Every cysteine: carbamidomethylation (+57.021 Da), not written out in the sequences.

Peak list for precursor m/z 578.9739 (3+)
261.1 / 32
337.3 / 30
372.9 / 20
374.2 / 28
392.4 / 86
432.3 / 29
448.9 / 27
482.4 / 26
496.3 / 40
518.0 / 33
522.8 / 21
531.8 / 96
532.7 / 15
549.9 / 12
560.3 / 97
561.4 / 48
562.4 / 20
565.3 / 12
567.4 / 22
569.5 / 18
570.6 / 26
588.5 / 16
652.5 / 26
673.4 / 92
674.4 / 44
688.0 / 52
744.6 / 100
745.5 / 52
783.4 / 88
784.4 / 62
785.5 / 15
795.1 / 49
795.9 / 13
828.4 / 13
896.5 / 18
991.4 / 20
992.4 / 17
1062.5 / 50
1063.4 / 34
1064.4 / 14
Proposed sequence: FVTHIDDYAIQALTK
Estimated confidence: firm
Alternative assignments: none
Formula: C80H123N19O24; Calculated monoisotopic mass: 1733.8988 Da; Mass error: +0.6 ppm; Bond coverage: 8 of 14; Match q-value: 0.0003; Species: Ceratopteris richardii; Neutral mass: 1733.900 Da
Peak annotations:
b13 2+ or y7: 744.6
y5: 560.3
b9 2+: 531.8
y6: 673.4
b12 2+: 688.0
b9: 1062.5
b14 2+: 795.1
y5 isotope: 561.4
y6 isotope: 674.4
b8 2+: 496.3
b9 isotope: 1063.4
y6 2+: 337.3
y4: 432.3
b11 2+: 652.5
b9-H2O 2+: 522.8
b8: 991.4
y7 2+: 372.9
y10 2+: 569.5
b10 2+: 588.5
b7: 828.4

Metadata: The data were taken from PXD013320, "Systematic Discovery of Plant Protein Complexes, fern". Derived from Ceratopteris richardii. The sample: run type: fraction series; material: frond extract; extract: native extract, size exclusion chromatography. Peptides were generated by digestion with trypsin. These spectra were measured on Orbitrap Fusion. Expect fragment mass errors of up to 0.5 m/z.